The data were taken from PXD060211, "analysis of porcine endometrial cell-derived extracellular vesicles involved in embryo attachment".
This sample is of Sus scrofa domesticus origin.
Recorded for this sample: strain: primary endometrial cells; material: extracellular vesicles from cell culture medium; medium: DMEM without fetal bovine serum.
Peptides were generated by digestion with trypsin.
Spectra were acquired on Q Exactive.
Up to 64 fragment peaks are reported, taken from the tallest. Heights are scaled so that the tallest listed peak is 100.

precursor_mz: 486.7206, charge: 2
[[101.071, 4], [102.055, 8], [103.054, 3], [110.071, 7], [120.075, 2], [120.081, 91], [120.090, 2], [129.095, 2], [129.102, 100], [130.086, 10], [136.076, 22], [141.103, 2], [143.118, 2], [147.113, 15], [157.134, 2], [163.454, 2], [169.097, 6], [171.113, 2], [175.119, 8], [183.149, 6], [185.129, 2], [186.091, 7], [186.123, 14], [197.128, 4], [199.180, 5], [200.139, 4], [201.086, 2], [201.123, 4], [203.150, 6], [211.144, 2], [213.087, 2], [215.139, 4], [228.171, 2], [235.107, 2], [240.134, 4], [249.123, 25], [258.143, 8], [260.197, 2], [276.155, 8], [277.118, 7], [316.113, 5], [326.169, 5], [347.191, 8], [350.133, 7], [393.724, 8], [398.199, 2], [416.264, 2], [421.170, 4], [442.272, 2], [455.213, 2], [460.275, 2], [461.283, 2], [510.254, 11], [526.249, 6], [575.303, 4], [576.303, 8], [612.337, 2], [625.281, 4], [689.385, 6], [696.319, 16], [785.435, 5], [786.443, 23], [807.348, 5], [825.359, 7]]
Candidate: FEADYAEK
Estimated confidence: high
Calculated mass: 971.4236 Da; Matched intensity: 66%; Backbone bonds with an ion: 7 of 7; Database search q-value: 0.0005; Precursor neutral mass: 971.427 Da; Order not shown by the fragments: none
Assignments:
102.055 → immonium E
120.081 → immonium F
129.102 → y1-H2O
130.086 → y1-NH3
136.076 → immonium Y
147.113 → y1
201.086 → internal EA
235.107 → internal YA
249.123 → a2
258.143 → y2-H2O
276.155 → y2
277.118 → b2
316.113 → internal EAD
347.191 → y3
350.133 → internal ADY
421.170 → internal ADYA
510.254 → y4
625.281 → y5
696.319 → y6
807.348 → y7-H2O
825.359 → y7